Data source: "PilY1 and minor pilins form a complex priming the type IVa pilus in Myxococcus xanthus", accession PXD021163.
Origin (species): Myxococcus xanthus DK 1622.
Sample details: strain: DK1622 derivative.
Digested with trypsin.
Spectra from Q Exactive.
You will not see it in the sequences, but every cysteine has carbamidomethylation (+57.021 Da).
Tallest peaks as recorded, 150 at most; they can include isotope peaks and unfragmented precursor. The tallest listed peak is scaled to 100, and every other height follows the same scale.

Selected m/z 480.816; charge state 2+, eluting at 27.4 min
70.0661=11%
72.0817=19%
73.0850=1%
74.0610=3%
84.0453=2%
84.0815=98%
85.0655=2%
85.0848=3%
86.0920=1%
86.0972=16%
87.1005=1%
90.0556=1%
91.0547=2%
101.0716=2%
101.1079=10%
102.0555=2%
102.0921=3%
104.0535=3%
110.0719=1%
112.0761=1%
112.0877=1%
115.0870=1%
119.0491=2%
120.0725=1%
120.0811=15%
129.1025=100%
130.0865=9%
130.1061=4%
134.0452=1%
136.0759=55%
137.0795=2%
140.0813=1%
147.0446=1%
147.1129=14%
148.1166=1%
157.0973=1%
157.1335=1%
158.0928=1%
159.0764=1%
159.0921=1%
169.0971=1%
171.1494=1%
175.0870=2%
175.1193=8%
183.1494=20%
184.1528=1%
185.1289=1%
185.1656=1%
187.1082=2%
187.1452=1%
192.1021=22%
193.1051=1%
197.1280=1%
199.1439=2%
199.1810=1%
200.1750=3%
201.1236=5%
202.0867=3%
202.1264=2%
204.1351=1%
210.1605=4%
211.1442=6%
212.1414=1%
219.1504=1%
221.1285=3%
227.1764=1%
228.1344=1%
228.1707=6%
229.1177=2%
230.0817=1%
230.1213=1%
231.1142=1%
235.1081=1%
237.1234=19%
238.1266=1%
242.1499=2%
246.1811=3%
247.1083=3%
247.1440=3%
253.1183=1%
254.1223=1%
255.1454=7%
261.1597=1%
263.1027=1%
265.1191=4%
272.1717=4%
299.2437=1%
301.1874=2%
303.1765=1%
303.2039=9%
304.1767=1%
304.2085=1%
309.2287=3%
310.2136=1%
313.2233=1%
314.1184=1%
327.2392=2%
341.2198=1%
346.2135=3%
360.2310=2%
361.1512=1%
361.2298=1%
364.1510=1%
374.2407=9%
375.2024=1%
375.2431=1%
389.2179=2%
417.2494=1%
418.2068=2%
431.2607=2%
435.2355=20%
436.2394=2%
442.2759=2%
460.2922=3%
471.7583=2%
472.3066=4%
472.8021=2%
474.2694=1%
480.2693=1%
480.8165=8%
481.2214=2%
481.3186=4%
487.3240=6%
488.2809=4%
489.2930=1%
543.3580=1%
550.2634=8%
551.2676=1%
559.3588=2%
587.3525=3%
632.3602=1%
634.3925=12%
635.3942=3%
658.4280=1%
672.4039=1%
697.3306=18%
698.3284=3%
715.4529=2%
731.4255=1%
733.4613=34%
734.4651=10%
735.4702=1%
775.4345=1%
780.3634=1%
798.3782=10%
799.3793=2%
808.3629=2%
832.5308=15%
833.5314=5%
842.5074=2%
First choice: KVVFLAGVK
Posterior probability: 99%
Molecular formula: C47H81N11O10
Monoisotopic mass: 959.6168 Da
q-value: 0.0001
Protein's organism: Myxococcus xanthus
Precursor neutral mass: 959.617 Da
Order taken from the database: none
Fragment annotation: 147.11 is y1, 246.18 is y2, 303.20 is y3, 374.24 is y4, 487.32 is y5, 634.39 is y6, 733.46 is y7, 832.53 is y8, 228.17 is b2, 327.24 is b3, 658.43 is b6, 715.45 is b7, 129.10 is y1-H2O, 130.09 is y1-NH3, 210.16 is b2-H2O, 211.14 is b2-NH3, 309.23 is b3-H2O, 310.21 is b3-NH3, 101.11 is a1, 200.18 is a2, 299.24 is a3, 472.31 is precursor-NH3++, 480.82 is precursor++, 228.13 is int(AGV), 242.15 is int(LAG), 341.22 is int(LAGV), 346.21 is int(VVF), 360.23 is int(VFL), 389.22 is int(FLAG), 72.08 is immonium V, 84.08 is immonium K-NH3, 86.10 is immonium L/I, 120.08 is immonium F, 73.09 is immonium V iso1, 85.08 is immonium K-NH3 iso1, 87.10 is immonium L/I iso1, 130.11 is y1-H2O iso1, 148.12 is y1 iso1, 304.21 is y3 iso1, 375.24 is y4 iso1, 481.32 is precursor++ iso1, 635.39 is y6 iso1, 734.47 is y7 iso1, 735.47 is y7 iso2, 833.53 is y8 iso1
Probable second peptide in the scan: YTFDYPR, 2+, precursor 481.22. Ions: 175.12 is y1, 265.12 is b2, 272.17 is y2, 435.24 is y3, 550.26 is y4, 697.33 is y5, 798.38 is y6